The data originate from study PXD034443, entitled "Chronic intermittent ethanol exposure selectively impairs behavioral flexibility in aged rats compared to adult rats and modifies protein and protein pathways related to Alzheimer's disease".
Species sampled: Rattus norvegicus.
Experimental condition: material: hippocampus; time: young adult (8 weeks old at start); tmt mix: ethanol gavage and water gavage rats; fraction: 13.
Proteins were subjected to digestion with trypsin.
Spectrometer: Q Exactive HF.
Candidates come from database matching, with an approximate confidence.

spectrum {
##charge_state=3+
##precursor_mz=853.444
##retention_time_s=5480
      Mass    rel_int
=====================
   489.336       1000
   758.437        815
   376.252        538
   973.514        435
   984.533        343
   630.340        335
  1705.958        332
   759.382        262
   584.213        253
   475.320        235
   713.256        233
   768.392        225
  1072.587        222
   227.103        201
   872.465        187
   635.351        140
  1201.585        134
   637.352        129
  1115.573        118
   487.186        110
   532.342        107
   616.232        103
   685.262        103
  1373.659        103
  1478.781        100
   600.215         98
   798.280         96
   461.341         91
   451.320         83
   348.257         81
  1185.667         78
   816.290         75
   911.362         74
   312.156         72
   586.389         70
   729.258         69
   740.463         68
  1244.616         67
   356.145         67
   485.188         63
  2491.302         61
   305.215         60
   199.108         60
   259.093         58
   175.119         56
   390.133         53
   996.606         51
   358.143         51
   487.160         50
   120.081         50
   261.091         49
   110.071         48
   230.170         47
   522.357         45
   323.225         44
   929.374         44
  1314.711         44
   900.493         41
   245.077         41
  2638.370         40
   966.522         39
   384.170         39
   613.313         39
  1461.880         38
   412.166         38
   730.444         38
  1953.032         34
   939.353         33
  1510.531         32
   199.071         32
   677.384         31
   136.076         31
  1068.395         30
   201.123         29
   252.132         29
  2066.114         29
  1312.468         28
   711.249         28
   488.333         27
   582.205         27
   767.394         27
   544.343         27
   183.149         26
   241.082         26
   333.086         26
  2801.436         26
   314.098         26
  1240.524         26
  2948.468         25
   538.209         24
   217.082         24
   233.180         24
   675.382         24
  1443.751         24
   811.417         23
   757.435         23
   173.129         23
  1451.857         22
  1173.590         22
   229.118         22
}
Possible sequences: {"(tmtpro)-AVGPEPEMEELVTIEPVC(cam)VR": "99%"}
Molecular formula: C105[13C]7H185N25[15N]2O36S2
Matched intensity: 50%
Bond coverage: 14 of 19
Peak assignments: 173.129 internal VT-CO | 175.119 y1 | 199.108 internal PE-CO | 201.123 internal VT | 227.103 internal PE | 241.082 internal EE-H2O | 259.093 internal EE | 261.091 internal EM | 305.215 whole tag | 348.257 a1 | 356.145 internal EPE | 358.143 internal PEM | 376.252 b1 | 390.133 internal EME | 475.320 b2 | 487.186 internal EPEM | 532.342 b3 | 613.313 y5-NH3 | 616.232 internal PEMEE | 630.340 y5 | 730.444 a5 | 758.437 b5 | 759.382 y6 | 872.465 y7 | 966.522 b7-H2O | 973.514 y8 | 984.533 b7 | 1072.587 y9 | 1115.573 b8 | 1185.667 y10 | 1244.616 b9 | 1314.711 y11 | 1373.659 b10 | 1443.751 y12